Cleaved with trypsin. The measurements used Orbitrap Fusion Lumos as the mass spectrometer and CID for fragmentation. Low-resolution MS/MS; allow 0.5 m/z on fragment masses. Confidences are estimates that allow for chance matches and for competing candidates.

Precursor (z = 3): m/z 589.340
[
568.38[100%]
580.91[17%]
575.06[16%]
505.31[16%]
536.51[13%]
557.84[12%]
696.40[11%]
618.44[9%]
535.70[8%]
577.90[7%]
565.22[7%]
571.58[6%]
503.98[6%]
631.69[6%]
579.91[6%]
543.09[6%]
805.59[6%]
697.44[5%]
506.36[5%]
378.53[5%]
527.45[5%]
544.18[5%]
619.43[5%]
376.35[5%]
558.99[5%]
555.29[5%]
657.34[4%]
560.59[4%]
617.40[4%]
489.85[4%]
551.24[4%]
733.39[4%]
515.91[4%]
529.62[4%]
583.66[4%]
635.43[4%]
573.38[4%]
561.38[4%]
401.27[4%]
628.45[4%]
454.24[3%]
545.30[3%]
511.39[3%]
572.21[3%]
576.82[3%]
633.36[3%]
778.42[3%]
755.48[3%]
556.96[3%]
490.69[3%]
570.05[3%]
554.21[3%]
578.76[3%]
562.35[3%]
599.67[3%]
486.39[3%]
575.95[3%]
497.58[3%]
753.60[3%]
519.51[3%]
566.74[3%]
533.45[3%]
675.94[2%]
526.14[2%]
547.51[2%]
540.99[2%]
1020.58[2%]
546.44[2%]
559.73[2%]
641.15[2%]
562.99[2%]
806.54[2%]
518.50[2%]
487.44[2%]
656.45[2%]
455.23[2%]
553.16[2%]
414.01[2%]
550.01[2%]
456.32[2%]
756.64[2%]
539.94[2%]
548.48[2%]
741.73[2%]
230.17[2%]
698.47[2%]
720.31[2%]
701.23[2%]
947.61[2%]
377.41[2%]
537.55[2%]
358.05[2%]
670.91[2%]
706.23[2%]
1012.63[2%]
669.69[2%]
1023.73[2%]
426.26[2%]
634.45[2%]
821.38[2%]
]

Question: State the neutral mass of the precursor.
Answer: Neutral mass = 3 × (m/z − 1.00728) = 1764.998 Da.

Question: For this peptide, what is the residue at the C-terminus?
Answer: The residue is lysine (K).

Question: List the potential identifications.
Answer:
#1 [+229.1629]-GQAPLPM[+15.9949]AHIEK[+229.1629] 0.99

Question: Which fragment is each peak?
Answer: 575.06 (b9²⁺) | 505.31 (y2) | 696.40 (b5) | 618.44 (y3) | 697.44 (b5 M+1) | 619.43 (y3 M+1) | 376.35 (y1) | 755.48 (y4) | 486.39 (b3)